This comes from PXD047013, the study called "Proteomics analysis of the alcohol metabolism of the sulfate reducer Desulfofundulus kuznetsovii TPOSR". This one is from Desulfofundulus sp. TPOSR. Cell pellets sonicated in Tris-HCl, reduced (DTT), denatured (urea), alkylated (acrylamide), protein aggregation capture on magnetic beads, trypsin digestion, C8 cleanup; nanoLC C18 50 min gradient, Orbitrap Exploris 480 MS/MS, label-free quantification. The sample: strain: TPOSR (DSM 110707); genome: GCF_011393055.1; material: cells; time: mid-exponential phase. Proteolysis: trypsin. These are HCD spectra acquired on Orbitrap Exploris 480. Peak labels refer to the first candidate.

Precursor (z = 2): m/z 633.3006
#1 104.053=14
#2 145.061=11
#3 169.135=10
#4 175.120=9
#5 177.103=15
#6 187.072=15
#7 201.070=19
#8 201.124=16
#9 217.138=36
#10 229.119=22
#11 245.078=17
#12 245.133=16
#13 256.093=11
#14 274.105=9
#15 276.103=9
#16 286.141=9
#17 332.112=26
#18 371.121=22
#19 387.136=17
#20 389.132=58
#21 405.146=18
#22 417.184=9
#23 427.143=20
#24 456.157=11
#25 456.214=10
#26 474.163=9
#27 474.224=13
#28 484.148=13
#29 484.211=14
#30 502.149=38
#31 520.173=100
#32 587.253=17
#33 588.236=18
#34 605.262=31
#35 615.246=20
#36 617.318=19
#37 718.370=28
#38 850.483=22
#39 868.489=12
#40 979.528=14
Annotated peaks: 175.120: y1 | 617.318: y5 | 718.370: y6 | 177.103: a2
Suggested sequence: GFDDLTGAWQR
Estimated confidence: 60%
Neutral mass: 1264.587 Da